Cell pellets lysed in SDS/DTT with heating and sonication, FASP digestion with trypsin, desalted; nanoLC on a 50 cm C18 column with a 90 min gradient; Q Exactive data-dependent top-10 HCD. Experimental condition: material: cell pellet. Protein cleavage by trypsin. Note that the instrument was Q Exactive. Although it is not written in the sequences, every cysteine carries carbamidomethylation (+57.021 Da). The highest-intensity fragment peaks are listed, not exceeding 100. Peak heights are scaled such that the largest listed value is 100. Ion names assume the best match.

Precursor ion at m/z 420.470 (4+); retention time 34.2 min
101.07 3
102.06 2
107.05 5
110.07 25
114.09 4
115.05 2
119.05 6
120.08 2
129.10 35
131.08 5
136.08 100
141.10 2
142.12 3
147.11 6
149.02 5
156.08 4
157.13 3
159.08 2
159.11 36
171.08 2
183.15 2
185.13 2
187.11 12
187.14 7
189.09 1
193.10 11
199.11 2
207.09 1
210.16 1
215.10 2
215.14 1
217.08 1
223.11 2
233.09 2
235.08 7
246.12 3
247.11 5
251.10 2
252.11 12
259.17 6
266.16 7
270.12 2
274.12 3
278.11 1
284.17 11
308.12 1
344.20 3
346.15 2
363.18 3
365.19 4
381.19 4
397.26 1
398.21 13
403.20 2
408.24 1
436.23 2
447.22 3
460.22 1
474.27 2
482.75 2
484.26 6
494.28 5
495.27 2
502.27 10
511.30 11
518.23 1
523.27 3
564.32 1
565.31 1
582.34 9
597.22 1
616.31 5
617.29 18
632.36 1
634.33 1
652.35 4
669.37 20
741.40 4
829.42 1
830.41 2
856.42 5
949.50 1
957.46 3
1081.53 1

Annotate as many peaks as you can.
101.07 = a1, 110.07 = immonium H, 115.05 = int GG, 129.10 = y1-H2O, 131.08 = int SA-CO, 136.08 = immonium Y, 147.11 = y1, 157.13 = int AI-CO, 159.08 = int SA, 185.13 = int AI, 187.11 = int VD-CO, 215.10 = int VD, 223.11 = int YS-CO, 233.09 = int YS-H2O, 251.10 = int YS, 252.11 = int NH, 266.16 = y2-H2O, 274.12 = b2-H2O, 278.11 = int GGY, 284.17 = y2, 308.12 = int GYS, 365.19 = int INH, 381.19 = y3-NH3, 398.21 = y3, 403.20 = b3-NH3, 436.23 = int AINH, 494.28 = y4-NH3, 502.27 = b4-NH3, 511.30 = y4, 565.31 = y5-NH3, 582.34 = y5, 616.31 = b5-H2O, 617.29 = b5-NH3, 652.35 = y6-NH3, 669.37 = y6, 829.42 = b8-H2O

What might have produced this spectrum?
QYKVDVGGYSAINHK
Confidence in the match: confident
Alternative assignments: none in contention